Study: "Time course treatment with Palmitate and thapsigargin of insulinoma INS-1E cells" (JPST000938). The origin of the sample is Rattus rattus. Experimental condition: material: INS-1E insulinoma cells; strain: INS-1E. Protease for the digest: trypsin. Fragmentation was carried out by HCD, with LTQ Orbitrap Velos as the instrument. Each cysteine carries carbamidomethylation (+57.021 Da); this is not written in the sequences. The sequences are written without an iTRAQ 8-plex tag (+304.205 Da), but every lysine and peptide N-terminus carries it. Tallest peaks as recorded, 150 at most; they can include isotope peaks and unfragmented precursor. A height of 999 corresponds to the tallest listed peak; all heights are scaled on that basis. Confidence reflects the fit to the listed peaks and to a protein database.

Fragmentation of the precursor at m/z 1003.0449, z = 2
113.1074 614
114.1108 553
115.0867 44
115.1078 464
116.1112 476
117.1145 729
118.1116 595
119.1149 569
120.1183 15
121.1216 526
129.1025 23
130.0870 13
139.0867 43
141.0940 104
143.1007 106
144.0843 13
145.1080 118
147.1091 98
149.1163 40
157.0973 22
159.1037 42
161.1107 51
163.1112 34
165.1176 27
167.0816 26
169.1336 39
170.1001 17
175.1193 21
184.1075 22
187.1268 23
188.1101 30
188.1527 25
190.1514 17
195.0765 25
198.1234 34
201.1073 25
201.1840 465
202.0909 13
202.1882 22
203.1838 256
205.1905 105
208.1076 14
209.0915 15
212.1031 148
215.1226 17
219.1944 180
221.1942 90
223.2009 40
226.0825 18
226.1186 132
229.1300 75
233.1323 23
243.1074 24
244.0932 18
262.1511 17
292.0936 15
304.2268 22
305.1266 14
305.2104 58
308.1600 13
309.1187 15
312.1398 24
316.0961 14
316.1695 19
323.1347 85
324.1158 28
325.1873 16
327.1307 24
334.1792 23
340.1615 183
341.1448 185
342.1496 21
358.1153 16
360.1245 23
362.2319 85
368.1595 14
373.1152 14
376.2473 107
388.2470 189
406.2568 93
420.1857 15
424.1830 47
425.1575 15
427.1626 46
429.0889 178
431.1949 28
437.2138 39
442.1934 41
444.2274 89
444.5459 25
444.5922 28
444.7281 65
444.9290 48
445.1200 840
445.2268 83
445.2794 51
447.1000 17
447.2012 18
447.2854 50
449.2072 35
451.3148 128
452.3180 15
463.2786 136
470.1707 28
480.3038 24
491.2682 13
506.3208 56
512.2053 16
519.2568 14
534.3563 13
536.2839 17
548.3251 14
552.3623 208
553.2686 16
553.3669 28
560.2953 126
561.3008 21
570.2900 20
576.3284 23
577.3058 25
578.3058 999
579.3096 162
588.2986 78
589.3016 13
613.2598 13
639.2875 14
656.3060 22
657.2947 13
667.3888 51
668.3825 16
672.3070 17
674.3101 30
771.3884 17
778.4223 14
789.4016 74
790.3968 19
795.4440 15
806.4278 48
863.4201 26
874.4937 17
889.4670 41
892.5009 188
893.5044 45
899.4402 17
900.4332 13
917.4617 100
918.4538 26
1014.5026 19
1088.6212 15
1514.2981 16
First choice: TGDPNQPVPQDTK [99%]
Mods: only the fixed ones
Formula: C72[13C]14H141N23[15N]2O29
Cleavages seen: 11 of 12
Residues the ladder does not order: P4-N5
Fragment assignments: reporter 113.11, reporter 114.11, reporter 115.11, reporter 116.11, reporter 117.11, reporter 118.11, reporter 119.11, reporter 120.12, reporter 121.12, cleaved tag 305.21, int QPV 325.19, int DPN 327.13, int PNQ 340.16, int PQD 341.14, int PQD 13C 342.15, b1 406.26, int PNQP 437.21, int PQDT 442.19, y1 451.31, y1 13C 452.32, b2 463.28, y2-H2O 534.36, int PNQPV 536.28, y2 552.36, y2 13C 553.37, b3-H2O 560.30, b3-H2O 13C 561.30, b3 578.31, b3 13C 579.31, y3 667.39, y3 13C 668.38, b5-H2O 771.39, y4-NH3 778.42, b5 789.40, b5 13C 790.40, y4 795.44, y5-H2O 874.49, a6 889.47, y5 892.50, y5 13C 893.50, b6-H2O 899.44, b6-H2O 13C 900.43, b6 917.46, b6 13C 918.45, b7 1014.50, y7 1088.62